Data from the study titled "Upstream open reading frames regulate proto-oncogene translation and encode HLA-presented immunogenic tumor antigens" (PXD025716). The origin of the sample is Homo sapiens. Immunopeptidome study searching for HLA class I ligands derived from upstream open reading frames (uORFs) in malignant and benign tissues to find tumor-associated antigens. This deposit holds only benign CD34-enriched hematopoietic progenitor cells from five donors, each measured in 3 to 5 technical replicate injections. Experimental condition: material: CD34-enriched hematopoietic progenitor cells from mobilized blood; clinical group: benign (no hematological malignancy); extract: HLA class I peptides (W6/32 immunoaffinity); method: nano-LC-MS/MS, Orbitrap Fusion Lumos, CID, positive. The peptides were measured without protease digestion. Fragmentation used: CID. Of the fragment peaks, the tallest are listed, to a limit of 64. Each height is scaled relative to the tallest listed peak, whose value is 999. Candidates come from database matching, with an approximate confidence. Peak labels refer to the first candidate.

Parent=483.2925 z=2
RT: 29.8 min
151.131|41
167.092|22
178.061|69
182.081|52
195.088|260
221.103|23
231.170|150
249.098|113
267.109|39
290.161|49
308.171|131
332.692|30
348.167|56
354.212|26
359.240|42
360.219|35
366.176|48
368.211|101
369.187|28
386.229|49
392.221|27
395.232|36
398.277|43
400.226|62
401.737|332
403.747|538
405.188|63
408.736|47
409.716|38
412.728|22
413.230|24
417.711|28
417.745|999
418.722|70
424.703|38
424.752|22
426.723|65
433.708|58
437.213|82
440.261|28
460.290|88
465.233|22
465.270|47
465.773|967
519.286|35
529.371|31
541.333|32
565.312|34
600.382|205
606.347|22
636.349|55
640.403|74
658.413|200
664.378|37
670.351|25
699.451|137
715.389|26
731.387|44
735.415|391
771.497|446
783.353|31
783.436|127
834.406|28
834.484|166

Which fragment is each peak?
- 231.170: y2 +VL
- 529.371: y5 +KAV
- 658.413: y6 +E
- 771.497: y7 +L
- 195.088: b2 +GH
- 308.171: b3 +L
- 437.213: b4 +E
- 565.312: b5 +K
- 636.349: b6 +A
- 735.415: b7 +V
- 368.211: b7++
- 834.484: b8 +V
- 417.745: b8++
- 640.403: y6-H2O
- 290.161: b3-H2O
- 408.736: b8-H2O++
- 167.092: a2
- 398.277: int(KAVV)

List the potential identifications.
GHLEKAVVL (firm)

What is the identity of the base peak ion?
Ion b8++ is the peak at m/z 417.745: the first 8 residues (GHLEKAVV), charge 2+.

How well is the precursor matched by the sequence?
Calc. m/z 483.2926, error -0.1 ppm.

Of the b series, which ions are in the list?
b2, b3, b4, b5, b6, b7 and b8.